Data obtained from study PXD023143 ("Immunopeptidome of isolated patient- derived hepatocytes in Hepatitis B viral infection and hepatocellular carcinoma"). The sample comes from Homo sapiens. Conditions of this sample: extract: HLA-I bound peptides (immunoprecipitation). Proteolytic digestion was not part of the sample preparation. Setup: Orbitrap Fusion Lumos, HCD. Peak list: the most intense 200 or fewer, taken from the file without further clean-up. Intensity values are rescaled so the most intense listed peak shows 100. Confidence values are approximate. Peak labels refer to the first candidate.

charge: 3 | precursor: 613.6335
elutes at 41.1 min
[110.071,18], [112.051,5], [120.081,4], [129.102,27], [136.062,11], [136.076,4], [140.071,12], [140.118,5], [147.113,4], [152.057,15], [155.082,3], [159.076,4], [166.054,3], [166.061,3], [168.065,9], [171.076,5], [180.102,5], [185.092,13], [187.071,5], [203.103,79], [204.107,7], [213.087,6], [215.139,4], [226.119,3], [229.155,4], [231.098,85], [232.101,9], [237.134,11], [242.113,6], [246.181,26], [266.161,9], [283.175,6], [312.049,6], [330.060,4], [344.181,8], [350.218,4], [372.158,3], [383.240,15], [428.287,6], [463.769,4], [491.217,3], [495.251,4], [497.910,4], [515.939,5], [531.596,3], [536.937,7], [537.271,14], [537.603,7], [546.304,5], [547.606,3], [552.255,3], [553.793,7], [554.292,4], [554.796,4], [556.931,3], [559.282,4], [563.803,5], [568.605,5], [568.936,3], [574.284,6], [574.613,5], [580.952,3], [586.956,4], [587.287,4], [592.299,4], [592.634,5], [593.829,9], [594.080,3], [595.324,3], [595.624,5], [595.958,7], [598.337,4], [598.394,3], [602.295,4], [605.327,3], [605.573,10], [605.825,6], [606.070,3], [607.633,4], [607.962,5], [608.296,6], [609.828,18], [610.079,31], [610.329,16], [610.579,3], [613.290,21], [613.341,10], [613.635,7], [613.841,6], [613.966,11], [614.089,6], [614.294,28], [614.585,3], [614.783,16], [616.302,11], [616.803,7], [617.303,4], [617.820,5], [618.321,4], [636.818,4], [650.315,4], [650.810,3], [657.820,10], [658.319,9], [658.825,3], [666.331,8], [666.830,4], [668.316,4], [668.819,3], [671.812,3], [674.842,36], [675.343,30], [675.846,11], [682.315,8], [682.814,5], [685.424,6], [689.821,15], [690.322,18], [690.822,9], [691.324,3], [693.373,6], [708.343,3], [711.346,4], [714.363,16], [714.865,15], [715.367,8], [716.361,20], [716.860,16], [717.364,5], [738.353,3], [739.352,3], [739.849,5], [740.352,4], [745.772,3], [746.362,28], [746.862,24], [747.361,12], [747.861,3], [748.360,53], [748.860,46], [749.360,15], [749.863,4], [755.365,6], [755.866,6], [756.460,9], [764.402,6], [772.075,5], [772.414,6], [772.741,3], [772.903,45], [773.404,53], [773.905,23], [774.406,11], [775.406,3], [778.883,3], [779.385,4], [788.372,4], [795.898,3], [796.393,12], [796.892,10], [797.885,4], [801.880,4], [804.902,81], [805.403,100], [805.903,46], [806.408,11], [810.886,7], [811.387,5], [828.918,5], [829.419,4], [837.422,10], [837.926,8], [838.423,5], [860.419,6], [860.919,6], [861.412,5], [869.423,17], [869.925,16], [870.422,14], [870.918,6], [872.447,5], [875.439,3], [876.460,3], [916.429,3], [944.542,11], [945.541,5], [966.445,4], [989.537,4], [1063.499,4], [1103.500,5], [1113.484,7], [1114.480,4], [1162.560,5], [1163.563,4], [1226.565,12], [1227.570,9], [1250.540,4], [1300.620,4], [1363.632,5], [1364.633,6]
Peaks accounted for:
  246.181 y2 +KV
  383.240 y3 +H
  546.304 y4 +Y
  693.373 y5 +F
  553.793 y8²⁺ +REQ
  617.820 y9²⁺ +Q
  674.842 y10²⁺ +N
  748.360 y11²⁺ +M[+15.9949]
  804.902 y12²⁺ +I
  536.937 y12³⁺
  869.423 y13²⁺ +E
  231.098 b2 +TE
  344.181 b3 +I
  491.217 b4 +M[+15.9949]
  229.155 y2-NH3
  666.331 y10-NH3²⁺
  716.361 y11-CH4SO²⁺
  739.352 y11-H2O²⁺
  739.849 y11-NH3²⁺
  772.903 y12-CH4SO²⁺
  795.898 y12-H2O²⁺
  796.393 y12-NH3²⁺
  837.422 y13-CH4SO²⁺
  860.419 y13-H2O²⁺
  213.087 b2-H2O
  203.103 a2
  592.299 prec-CH4SO³⁺
  607.633 prec-H2O³⁺
  613.635 prec³⁺
  110.071 immonium H
  120.081 immonium F
  136.076 immonium Y
  204.107 a2 iso1
  232.101 b2 iso1
  537.271 y12³⁺ iso1
  537.603 y12³⁺ iso2
  554.292 y8²⁺ iso1
  554.796 y8²⁺ iso2
  592.634 prec-CH4SO³⁺ iso1
  607.962 prec-H2O³⁺ iso1
  608.296 prec-H2O³⁺ iso2
  613.966 prec³⁺ iso1
  618.321 y9²⁺ iso1
  666.830 y10-NH3²⁺ iso1
  675.343 y10²⁺ iso1
  675.846 y10²⁺ iso2
  716.860 y11-CH4SO²⁺ iso1
  717.364 y11-CH4SO²⁺ iso2
  740.352 y11-NH3²⁺ iso1
  748.860 y11²⁺ iso1
  749.360 y11²⁺ iso2
  749.863 y11²⁺ iso3
  773.404 y12-CH4SO²⁺ iso1
  773.905 y12-CH4SO²⁺ iso2
  774.406 y12-CH4SO²⁺ iso3
  796.892 y12-NH3²⁺ iso1
  805.403 y12²⁺ iso1
  805.903 y12²⁺ iso2
  806.408 y12²⁺ iso3
  837.926 y13-CH4SO²⁺ iso1
  838.423 y13-CH4SO²⁺ iso2
  860.919 y13-H2O²⁺ iso1
  869.925 y13²⁺ iso1
  870.422 y13²⁺ iso2
  870.918 y13²⁺ iso3
Possible peptides: {"TEIM[+15.9949]NQREQFYHKV": "confident"}
Chemical formula: C80H123N23O25S
Calculated mass: 1837.8781 Da
Error: +0.3 ppm
Bonds covered: 10 of 13
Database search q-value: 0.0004
Protein: Hydroxymethylglutaryl-CoA synthase, mitochondrial (HMGCS2, P54868)
Taxon: Homo sapiens